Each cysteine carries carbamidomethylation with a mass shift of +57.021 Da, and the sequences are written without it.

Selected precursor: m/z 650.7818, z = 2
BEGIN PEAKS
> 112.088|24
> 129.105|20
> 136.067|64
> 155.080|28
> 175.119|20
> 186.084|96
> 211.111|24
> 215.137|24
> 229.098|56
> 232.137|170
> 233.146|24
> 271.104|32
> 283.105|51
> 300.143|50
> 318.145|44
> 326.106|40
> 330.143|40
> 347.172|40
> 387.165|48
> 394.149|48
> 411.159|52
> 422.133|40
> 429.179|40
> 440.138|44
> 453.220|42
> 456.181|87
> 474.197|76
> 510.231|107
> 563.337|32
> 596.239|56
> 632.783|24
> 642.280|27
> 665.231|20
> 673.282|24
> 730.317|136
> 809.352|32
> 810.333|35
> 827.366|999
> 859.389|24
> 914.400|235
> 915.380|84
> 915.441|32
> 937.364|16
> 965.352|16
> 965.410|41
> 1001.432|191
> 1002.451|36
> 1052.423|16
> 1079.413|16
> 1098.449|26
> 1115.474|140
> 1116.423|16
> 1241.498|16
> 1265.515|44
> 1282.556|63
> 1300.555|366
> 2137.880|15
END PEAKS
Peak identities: 175.119: y1 +R, 232.137: y2 +G, 347.172: y3 +D, 510.231: y4 +Y, 673.282: y5 +Y, 730.317: y6 +G, 827.366: y7 +P, 914.400: y8 +S, 1001.432: y9 +S, 1115.474: y10 +N, 186.084: b2 +AN, 387.165: b4 +NS, 474.197: b5 +S, 330.143: y3-NH3, 809.352: y7-H2O, 810.333: y7-NH3, 1098.449: y10-NH3, 283.105: b3-NH3, 456.181: b5-H2O, 937.364: b9-NH3, 1300.555: precursor, 155.080: int. PG, 318.145: int. PGY, 112.088: R-NH3 immonium
Interpretation: ANNSSPGYYDGR, probability 0.99
Modifications: none; Mass error: +0.8 ppm; Bonds covered: 10 of 11; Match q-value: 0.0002; Order not shown by the fragments: A1-N2

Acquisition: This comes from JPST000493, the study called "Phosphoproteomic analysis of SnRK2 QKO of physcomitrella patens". Sample details: organism: Physcomitrella patens. The digest was prepared with trypsin. These spectra were measured on TripleTOF 5600.